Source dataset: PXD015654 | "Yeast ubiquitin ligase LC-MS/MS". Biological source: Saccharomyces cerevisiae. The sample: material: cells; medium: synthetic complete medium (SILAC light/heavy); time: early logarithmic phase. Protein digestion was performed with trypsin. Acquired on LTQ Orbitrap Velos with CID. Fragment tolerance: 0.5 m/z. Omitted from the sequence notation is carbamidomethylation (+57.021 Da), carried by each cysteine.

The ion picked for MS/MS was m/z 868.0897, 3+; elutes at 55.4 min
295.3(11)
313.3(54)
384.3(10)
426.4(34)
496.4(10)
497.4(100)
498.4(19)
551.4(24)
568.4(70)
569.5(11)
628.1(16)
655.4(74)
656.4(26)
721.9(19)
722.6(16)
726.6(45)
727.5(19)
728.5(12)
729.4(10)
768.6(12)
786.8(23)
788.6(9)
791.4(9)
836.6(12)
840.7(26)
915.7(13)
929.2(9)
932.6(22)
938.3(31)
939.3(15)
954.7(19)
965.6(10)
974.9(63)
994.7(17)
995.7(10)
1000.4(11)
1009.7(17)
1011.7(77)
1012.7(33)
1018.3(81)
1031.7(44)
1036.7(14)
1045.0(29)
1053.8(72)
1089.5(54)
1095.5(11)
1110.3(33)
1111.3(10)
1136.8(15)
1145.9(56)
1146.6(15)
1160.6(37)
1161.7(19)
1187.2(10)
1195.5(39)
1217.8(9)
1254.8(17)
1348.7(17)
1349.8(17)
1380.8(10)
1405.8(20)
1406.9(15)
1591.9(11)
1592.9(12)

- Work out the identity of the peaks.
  {"y3 +IQR[Label:13C(6)15N(4)]": 426.4, "y6 +SAA": 655.4, "y7 +A": 726.6, "y10 +GNN": 1011.7, "y12 +GW": 1254.8, "y12^2": 628.1, "y14^2 +GM": 721.9, "y15^2 +E": 786.8, "y18^2 +GFV": 938.3, "y21^2 +LAC": 1110.3, "y23^2 +VA": 1195.5, "b4": 384.3, "b9": 932.6, "b10 +V": 1031.7, "b11 +E": 1160.6, "b12 +G": 1217.8, "b13 +M": 1348.7, "b14 +G": 1405.8, "b15 +W": 1591.9, "b19^2": 974.9, "b22^2 +SAA": 1089.5, "y18-H2O^2": 929.2, "b19-H2O^2": 965.6, "b3-H2O or y2-H2O": 295.3, "y2 or b3": 313.3, "y4 or b5": 497.4, "b6-NH3 or y5-NH3": 551.4, "y5 or b6": 568.4, "y19^2 or b20^2": 1018.3, "y20^2 or b21^2": 1053.8, "b23-H2O^2 or y22-H2O^2": 1136.8, "y22^2 or b23^2": 1145.9, "y6 13C": 656.4, "y7 13C": 727.5, "y10 13C": 1012.7, "b11 13C": 1161.7, "b13 13C": 1349.8, "b14 13C": 1406.9, "b15 13C": 1592.9}

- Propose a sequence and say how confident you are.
  NVVALACGFVEGMGWGNNASAAIQR[Label:13C(6)15N(4)] (very strong)

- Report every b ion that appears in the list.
  b4, b9, b10, b11, b12, b13, b14, b15, b19 and b22.

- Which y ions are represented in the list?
  y3, y6, y7, y10, y12, y14, y15, y18, y21 and y23.

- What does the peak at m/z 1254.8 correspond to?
  The m/z 1254.8 peak is y12, meaning the last 12 residues (GWGNNASAAIQR), charge 1+.